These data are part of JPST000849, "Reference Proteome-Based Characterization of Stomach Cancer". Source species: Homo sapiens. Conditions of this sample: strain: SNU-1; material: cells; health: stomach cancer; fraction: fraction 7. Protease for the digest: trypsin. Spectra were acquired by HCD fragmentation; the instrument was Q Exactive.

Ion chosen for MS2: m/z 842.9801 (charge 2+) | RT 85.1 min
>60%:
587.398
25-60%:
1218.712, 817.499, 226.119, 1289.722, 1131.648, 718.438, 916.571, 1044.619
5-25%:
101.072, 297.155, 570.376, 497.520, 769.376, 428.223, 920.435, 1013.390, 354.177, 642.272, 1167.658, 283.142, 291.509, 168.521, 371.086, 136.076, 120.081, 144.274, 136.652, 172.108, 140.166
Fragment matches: 587.40 is y5+, 718.44 is y6+, 817.50 is y7+, 916.57 is y8+, 1044.62 is y9+, 1131.65 is y10+, 1218.71 is y11+, 1289.72 is y12+, 769.38 is b8+, 570.38 is y5-NH3+, 297.16 is internal-PQA, 354.18 is internal-GPQA, 101.07 is imm(Q)
Interpretation: LGPQASSQVVMPPLVR(+6) (0.99)
Mods: a heavy SILAC label on R16
Chemical formula: C68[13C]6H127N21O21S
Monoisotopic mass: 1683.9437 Da
Precursor mass error: +1.1 ppm
Protein match: Transcriptional repressor p66-alpha (GATAD2A, Q86YP4)
Residues: 234-249
Measured neutral mass: 1683.946 Da
Order not shown by the fragments: L1-Q4, P12-R16